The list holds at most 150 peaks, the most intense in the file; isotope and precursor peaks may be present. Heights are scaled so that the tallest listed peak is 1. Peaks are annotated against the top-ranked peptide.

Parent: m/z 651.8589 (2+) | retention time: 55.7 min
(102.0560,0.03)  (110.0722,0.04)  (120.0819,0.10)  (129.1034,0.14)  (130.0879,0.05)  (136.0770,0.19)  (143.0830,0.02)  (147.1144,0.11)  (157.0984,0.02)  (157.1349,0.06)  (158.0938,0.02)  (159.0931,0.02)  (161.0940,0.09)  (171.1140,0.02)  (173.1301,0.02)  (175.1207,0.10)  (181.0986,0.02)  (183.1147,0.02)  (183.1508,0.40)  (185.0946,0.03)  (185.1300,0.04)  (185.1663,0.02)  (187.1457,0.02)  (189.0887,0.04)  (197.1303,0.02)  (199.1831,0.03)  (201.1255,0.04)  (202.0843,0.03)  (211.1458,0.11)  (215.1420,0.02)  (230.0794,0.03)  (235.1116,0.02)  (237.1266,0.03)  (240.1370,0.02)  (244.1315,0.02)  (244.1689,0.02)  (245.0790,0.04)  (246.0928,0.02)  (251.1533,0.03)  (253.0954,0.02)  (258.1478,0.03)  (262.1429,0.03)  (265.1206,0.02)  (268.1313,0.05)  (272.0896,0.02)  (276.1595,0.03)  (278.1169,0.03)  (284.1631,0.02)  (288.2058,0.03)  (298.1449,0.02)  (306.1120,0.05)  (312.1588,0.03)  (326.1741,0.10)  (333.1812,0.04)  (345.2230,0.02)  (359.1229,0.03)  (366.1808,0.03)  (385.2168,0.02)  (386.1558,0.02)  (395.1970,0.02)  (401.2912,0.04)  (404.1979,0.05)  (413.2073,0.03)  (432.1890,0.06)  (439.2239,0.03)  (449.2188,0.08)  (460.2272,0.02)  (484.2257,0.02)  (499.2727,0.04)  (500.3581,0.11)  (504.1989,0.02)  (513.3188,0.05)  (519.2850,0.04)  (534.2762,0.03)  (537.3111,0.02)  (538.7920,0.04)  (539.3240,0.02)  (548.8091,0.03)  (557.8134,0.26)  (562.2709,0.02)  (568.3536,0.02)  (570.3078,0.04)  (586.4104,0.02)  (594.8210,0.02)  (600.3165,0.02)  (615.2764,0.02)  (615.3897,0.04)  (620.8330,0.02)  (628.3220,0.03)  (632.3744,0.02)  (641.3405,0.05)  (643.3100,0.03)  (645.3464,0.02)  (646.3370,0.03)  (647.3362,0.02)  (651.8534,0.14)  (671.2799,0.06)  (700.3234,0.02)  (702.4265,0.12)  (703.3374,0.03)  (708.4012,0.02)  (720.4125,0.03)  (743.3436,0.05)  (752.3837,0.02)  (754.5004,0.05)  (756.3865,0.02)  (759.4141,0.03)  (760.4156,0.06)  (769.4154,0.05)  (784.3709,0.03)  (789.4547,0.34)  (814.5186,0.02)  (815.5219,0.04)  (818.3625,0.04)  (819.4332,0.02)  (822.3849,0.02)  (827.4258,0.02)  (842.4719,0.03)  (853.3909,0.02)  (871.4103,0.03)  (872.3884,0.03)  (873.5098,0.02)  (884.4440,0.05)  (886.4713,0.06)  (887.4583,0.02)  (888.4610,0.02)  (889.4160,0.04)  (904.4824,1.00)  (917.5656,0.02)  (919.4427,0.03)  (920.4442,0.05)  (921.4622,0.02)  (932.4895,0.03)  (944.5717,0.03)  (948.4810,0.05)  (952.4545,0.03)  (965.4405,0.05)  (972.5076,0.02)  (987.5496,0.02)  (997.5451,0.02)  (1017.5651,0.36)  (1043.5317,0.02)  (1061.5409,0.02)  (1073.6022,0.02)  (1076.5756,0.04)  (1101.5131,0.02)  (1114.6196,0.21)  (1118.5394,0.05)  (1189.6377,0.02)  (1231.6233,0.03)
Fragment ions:
| m/z | ion |
|---|---|
| 157.0984 | int(SP-CO) |
| 158.0938 | y1-NH3 |
| 161.0940 | a2 |
| 175.1207 | y1 |
| 183.1508 | int(PI-CO) |
| 185.0946 | int(SP) |
| 189.0887 | b2 |
| 211.1458 | int(PI) |
| 258.1478 | a3 |
| 268.1313 | b3-H2O |
| 288.2058 | y2 |
| 326.1741 | int(PID) |
| 401.2912 | y3 |
| 413.2073 | int(SPID) |
| 500.3581 | y4 |
| 548.8091 | y10-H2O^2 |
| 557.8134 | y10^2 |
| 615.3897 | y5 |
| 651.8534 | prec^2 |
| 702.4265 | y6 |
| 789.4547 | y7 |
| 886.4713 | y8-H2O |
| 887.4583 | y8-NH3 |
| 888.4610 | y8-NH3 isotope |
| 904.4824 | y8 |
| 1017.5651 | y9 |
| 1114.6196 | y10 |
Candidate: TSPIDSSDVILR
Posterior probability: 90%
PTMs: none
Calculated mass: 1301.6827 Da
Error: +15.8 ppm
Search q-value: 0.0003
Precursor neutral mass: 1301.703 Da
Order not shown by the fragments: T1-S2

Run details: Digestion enzyme: trypsin. MS/MS on Orbitrap Fusion Lumos, fragmentation by HCD.